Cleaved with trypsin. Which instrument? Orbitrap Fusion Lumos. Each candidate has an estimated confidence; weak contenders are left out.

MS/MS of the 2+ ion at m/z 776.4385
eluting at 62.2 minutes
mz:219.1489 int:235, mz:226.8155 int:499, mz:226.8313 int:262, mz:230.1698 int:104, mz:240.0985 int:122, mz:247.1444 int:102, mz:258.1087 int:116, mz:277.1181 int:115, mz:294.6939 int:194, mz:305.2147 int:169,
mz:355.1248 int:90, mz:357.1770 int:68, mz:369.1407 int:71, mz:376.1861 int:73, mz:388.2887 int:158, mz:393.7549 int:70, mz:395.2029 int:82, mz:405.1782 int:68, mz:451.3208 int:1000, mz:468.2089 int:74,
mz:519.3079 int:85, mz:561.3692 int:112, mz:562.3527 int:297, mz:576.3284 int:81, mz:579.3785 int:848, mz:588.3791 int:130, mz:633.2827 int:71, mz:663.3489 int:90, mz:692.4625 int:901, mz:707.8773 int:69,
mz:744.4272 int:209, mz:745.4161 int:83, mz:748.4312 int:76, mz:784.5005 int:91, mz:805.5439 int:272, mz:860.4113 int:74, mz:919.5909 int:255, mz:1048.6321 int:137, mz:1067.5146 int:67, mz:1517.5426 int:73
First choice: VFEQENLLQK[TMTpro] 0.99
Modifications: a TMTpro tag on K10
Formula: C64[13C]7H115N15[15N]2O21
Calculated mass: 1550.8629 Da
Precursor mass error: -0.3 ppm
Explained intensity: 65%
Bond coverage: 8 of 9
Observed mass: 1550.862 Da
Order taken from the database: V1-F2
Fragment matches:
mz:219.1489 int:235 a2, mz:226.8155 int:499 unknown, mz:226.8313 int:262 unknown, mz:230.1698 int:104 unknown, mz:240.0985 int:122 int. EQ-H2O, mz:247.1444 int:102 b2, mz:258.1087 int:116 int. EQ, mz:277.1181 int:115 int. FE, mz:294.6939 int:194 unknown, mz:305.2147 int:169 cleaved tag,
mz:355.1248 int:90 unknown, mz:357.1770 int:68 int. ENL, mz:369.1407 int:71 unknown, mz:376.1861 int:73 b3, mz:388.2887 int:158 unknown, mz:393.7549 int:70 unknown, mz:395.2029 int:82 unknown, mz:405.1782 int:68 int. FEQ, mz:451.3208 int:1000 y1, mz:468.2089 int:74 unknown,
mz:519.3079 int:85 unknown, mz:561.3692 int:112 y2-H2O, mz:562.3527 int:297 y2-NH3, mz:576.3284 int:81 unknown, mz:579.3785 int:848 y2, mz:588.3791 int:130 unknown, mz:633.2827 int:71 b5, mz:663.3489 int:90 unknown, mz:692.4625 int:901 y3, mz:707.8773 int:69 unknown,
mz:744.4272 int:209 unknown, mz:745.4161 int:83 unknown, mz:748.4312 int:76 unknown, mz:784.5005 int:91 unknown, mz:805.5439 int:272 y4, mz:860.4113 int:74 b7, mz:919.5909 int:255 y5, mz:1048.6321 int:137 y6, mz:1067.5146 int:67 unknown, mz:1517.5426 int:73 unknown